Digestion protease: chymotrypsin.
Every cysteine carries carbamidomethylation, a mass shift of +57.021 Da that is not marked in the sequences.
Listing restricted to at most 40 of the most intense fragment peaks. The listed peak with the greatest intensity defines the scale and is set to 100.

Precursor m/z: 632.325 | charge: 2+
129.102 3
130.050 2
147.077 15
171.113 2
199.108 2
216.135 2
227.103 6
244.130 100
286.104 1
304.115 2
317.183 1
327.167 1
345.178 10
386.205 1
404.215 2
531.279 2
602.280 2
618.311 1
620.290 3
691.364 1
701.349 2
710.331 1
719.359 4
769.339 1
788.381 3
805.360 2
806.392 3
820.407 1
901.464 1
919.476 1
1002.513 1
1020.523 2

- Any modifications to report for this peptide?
  No, nothing to report.

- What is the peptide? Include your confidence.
  #1 TSKSSEVSITPQ, secure

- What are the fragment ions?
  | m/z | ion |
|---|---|
| 147.077 | y1 |
| 244.130 | y2 |
| 345.178 | y3 |
| 317.183 | b3 |
| 404.215 | b4 |
| 620.290 | b6 |
| 719.359 | b7 |
| 806.392 | b8 |
| 919.476 | b9 |
| 1020.523 | b10 |
| 130.050 | y1-NH3 |
| 227.103 | y2-NH3 |
| 327.167 | y3-H2O |
| 386.205 | b4-H2O |
| 602.280 | b6-H2O |
| 701.349 | b7-H2O |
| 788.381 | b8-H2O |
| 901.464 | b9-H2O |
| 1002.513 | b10-H2O |
| 691.364 | a7 |
| 171.113 | internal TP-CO |
| 199.108 | internal TP |
| 216.135 | internal SK |
| 286.104 | internal SSE-H2O |
| 304.115 | internal SSE |

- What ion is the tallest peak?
  Peak at m/z 244.130, assigned y2: the last 2 residues (PQ), charge 1+.

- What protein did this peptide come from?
  Synaptonemal complex protein 4 (syp-4, Q9N5K3), residues 289 to 300.

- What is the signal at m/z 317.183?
  At m/z 317.183 the ion is b3, which denotes the first 3 residues (TSK), charge 1+.

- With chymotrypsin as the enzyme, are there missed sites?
  Zero.